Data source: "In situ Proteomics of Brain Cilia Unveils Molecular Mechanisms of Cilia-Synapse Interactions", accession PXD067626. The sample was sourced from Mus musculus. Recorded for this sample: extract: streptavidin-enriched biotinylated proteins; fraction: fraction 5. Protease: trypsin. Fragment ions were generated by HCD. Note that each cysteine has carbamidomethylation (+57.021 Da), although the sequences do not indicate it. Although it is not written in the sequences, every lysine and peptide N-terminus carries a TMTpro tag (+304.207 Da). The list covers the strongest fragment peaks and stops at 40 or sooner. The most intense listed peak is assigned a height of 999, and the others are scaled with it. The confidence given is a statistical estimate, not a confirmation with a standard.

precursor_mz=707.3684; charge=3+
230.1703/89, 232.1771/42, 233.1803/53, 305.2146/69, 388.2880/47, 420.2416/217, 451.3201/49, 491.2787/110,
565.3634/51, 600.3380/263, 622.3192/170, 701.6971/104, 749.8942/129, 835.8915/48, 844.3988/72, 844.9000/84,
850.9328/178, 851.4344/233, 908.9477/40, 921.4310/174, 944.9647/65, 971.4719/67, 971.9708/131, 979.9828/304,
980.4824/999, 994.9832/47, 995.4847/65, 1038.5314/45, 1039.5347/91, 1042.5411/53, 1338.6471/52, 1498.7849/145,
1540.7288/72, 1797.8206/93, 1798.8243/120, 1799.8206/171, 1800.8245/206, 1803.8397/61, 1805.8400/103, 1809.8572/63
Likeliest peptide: none found